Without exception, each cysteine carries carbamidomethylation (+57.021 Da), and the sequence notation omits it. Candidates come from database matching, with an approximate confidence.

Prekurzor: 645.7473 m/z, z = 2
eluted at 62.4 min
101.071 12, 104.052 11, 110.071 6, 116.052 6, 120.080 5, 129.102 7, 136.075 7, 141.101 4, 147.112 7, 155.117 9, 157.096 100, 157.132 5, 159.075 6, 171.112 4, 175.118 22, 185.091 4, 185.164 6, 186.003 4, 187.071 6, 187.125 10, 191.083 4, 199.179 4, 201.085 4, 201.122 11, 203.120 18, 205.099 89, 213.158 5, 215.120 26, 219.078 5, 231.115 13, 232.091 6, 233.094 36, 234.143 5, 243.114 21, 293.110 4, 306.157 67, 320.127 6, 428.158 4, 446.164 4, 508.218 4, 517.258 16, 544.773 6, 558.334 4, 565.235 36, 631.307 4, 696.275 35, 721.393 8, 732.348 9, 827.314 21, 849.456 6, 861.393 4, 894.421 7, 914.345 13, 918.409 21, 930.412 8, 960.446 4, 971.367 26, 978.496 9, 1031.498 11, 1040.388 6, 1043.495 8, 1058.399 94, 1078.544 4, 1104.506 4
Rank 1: TMSGSMMGSDMR
Posterior probability: 99%
Molecular formula: C47H83N15O19S4 | Monoisotopic mass: 1289.4872 Da | Error: -5.6 ppm | Explained intensity: 51% | Bonds covered: 9 of 11 | Protein: Splicing factor, proline- and glutamine-rich (SFPQ, P23246) | Protein's organism: Homo sapiens | Stretches of unproven order: T1-M2, S9-D10
Labelled peaks: [(104.052, "M immonium"), (175.118, "y1+"), (191.083, "int. MS-CO"), (205.099, "a2+"), (219.078, "int. MS"), (232.091, "int. SGS"), (233.094, "b2+"), (306.157, "y2+"), (320.127, "b3+"), (446.164, "b5-H2O+"), (508.218, "y4+"), (565.235, "y5+"), (696.275, "y6+"), (827.314, "y7+"), (914.345, "y8+"), (971.367, "y9+"), (1040.388, "y10-H2O+"), (1058.399, "y10+")]

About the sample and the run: The sample was taken from Homo sapiens. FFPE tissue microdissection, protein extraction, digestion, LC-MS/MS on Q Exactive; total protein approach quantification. The sample: material: colorectal tissue, microdissected cells (FFPE); clinical group: adenoma. Peptides were fragmented with HCD.